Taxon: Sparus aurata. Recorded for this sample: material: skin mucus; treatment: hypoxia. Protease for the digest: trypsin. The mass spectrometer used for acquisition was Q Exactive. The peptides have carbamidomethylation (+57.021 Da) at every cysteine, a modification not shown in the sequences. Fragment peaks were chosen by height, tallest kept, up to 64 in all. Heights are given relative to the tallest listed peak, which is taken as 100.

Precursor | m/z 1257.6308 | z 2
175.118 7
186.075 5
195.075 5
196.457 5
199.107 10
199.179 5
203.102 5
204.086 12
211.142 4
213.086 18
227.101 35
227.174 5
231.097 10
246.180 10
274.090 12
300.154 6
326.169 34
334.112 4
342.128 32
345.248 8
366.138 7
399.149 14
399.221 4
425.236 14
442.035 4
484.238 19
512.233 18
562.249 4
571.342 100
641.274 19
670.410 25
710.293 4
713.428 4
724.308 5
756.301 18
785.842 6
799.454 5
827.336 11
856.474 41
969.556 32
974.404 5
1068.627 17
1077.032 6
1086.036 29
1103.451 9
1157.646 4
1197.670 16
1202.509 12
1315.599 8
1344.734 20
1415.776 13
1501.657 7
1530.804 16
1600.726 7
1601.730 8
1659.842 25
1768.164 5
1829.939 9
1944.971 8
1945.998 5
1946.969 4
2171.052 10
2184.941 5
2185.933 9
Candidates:
#1 ETIPEDGIEDAFEVLGEVPEVVK (prob. 0.99)
PTMs: none
Backbone bonds with an ion: 17 of 22
Protein's organism: Sparus aurata
Observed mass: 2513.247 Da
Order taken from the database: E1-T2, P4-E5, G7-I8, P19-E20, V22-K23
Peak labels: {"y5": 571.342, "y8": 856.474, "internal PE": 227.101, "b3-H2O": 326.169, "internal PED": 342.128, "y9": 969.556, "y20²⁺": 1086.036, "y15": 1659.842, "y6": 670.410, "y12": 1344.734, "internal PEDGIE": 641.274, "internal PEDGI": 512.233, "b2-H2O": 213.086, "y10": 1068.627, "y14": 1530.804, "y11": 1197.670, "internal PEDG": 399.149, "internal VPEV": 425.236, "y13": 1415.776, "b2": 231.097, "internal PE-CO": 199.107, "y20": 2171.052, "y2": 246.180, "y17": 1829.939, "y18": 1944.971, "y3": 345.248, "internal GIE": 300.154, "y20-H2O²⁺": 1077.032, "y7": 799.454, "b7-H2O": 724.308, "a2": 203.102, "internal IP": 211.142, "internal EVLG": 399.221}